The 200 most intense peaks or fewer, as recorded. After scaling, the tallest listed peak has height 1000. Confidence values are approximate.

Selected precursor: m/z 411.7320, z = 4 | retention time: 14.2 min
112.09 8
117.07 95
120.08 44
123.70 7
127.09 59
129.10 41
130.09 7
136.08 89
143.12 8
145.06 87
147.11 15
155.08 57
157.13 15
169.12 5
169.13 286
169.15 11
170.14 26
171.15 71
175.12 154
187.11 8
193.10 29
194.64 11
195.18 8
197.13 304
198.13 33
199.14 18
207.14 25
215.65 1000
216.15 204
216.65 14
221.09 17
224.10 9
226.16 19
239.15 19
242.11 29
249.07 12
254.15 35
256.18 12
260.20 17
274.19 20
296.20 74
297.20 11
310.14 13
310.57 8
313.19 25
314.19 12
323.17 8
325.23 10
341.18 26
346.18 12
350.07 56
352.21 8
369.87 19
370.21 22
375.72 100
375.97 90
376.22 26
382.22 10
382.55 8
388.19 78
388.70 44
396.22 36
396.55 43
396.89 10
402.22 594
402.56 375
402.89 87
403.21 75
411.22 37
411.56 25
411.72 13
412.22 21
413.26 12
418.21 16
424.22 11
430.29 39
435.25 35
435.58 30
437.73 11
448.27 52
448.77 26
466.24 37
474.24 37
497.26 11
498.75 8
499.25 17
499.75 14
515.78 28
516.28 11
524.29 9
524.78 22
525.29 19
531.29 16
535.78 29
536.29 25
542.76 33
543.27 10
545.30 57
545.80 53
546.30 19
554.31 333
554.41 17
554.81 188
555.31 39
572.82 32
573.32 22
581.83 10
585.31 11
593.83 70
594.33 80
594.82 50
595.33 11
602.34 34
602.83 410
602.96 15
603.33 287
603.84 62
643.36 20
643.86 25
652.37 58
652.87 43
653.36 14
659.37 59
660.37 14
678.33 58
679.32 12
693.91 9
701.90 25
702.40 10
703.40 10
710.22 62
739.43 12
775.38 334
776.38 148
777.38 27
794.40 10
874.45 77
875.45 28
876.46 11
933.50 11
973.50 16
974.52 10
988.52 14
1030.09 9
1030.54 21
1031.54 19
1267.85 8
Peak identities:
y3 2+ 215.65
y10 3+ 402.22
y10 2+ 602.83
y10 3+ M+1 402.56
y9 2+ 554.31
int. PV 197.13
y10 2+ M+1 603.33
int. PV-CO 169.13
y3 2+ M+1 216.15
y9 2+ M+1 554.81
y1 175.12
y13 4+ 375.72
a2 117.07
y13 4+ M+1 375.97
b2 145.06
y10 3+ M+2 402.89
y10-H2O 2+ M+1 594.33
int. PVV 296.20
int. VV-CO 171.15
y10-H2O 2+ 593.83
y10 2+ M+2 603.84
int. GP-CO 127.09
int. PDRPPD 678.33
y11 2+ 652.37
y9-H2O 2+ 545.30
int. GP 155.08
y9-H2O 2+ M+1 545.80
y7 2+ 448.27
y10-H2O 2+ M+2 594.82
y11 2+ M+1 652.87
y3 430.29
y9 2+ M+2 555.31
int. PPDR 466.24
y11 3+ 435.25
int. GPV 254.15
int. PV M+1 198.13
y11 3+ M+1 435.58
b3 242.11
b4 341.18
int. PV-CO M+1 170.14
y7 2+ M+1 448.77
y13 4+ M+2 376.22
y11-NH3 2+ 643.86
y3-NH3 2+ 207.14
y12 2+ 701.90
a4 313.19
y9 3+ M+1 370.21
y11-H2O 2+ 643.36
y9 3+ 369.87
y9-H2O 2+ M+2 546.30
int. VV 199.14
y11 2+ M+2 653.36
y3 2+ M+2 216.65
int. PPD 310.14
a4 M+1 314.19
int. VR 256.18
y6 739.43
int. PDRPPD M+1 679.32
int. PVV M+1 297.20
y10-H2O 2+ M+3 595.33
y8-NH3 2+ 497.26
y12 2+ M+1 702.40
b3-H2O 224.10
b4-H2O 323.17
R-NH3 immonium 112.09
Best match: SGPVVPPDRPPDVRR 99%
Mods: none
Chemical formula: C71H118N24O21
Intensity explained: 73%
Bonds covered: 9 of 14
Precursor neutral mass: 1642.899 Da

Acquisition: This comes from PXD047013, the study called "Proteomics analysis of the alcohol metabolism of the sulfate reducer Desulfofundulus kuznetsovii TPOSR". This one is from Desulfofundulus sp. TPOSR. Experimental condition: strain: TPOSR (DSM 110707); genome: GCF_011393055.1; material: cells; treatment: lactate (20 mM) as electron donor; time: mid-exponential phase. The peptides come from proteins digested with trypsin. Spectra from Orbitrap Exploris 480, fragmentation method HCD.